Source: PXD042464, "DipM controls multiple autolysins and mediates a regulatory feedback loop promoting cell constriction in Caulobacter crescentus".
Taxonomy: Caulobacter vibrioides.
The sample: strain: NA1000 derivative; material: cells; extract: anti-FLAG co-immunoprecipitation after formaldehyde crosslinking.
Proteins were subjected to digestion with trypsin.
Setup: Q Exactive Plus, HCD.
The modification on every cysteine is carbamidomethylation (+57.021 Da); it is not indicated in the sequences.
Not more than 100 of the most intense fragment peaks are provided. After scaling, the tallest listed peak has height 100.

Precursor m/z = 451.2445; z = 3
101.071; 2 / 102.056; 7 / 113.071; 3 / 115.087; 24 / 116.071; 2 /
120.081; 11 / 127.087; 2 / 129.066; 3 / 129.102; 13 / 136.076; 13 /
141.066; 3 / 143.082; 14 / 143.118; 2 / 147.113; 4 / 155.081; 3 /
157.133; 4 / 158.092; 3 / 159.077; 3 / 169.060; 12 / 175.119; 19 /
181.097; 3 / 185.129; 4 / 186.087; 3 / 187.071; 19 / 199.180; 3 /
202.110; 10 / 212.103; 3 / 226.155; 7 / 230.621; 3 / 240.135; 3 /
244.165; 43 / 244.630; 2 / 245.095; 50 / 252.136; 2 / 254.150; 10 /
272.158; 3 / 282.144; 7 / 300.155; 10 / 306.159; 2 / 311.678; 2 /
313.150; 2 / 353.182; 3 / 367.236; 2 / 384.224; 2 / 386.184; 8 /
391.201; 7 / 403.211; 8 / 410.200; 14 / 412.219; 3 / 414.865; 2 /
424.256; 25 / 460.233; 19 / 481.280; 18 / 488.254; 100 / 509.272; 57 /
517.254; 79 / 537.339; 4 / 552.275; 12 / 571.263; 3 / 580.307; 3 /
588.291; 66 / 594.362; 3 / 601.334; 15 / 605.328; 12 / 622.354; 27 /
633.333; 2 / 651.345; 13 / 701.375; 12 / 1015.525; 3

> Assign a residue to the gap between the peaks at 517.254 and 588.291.
The gap is 71.037, which matches alanine (A), residue mass 71.037.

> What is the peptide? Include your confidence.
1. AAPPGTGVIAGGPMR - 99%

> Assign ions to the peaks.
517.25 y(5), 588.29 y(6), 509.27 internal PPGTGV, 115.09 a(2), 460.23 y(4), 175.12 y(1), 410.20 internal PPGTG, 143.08 b(2), 651.35 b(8), 552.28 b(7), 605.33 y(13)(2+), 701.38 y(7), 202.11 y(3)(2+), 386.18 y(3)-NH3, 403.21 y(3), 353.18 internal PPGT, 571.26 y(6)-NH3, 412.22 internal PGTGV, 186.09 internal AGG, 230.62 y(4)(2+), 1015.53 y(11), 158.09 y(1)-NH3, 240.14 b(3), 212.10 internal GGP, 633.33 b(8)-H2O, 306.16 y(2), 313.15 internal PGTG, 252.14 internal PPG
Likely co-fragmented peptide: EGLLPM[Oxidation]PK, charge 2, m/z 450.75; its peaks: 147.11 y(1), 187.07 b(2), 244.17 y(2), 300.16 b(3), 391.20 y(3), 488.25 y(4), 601.33 y(5)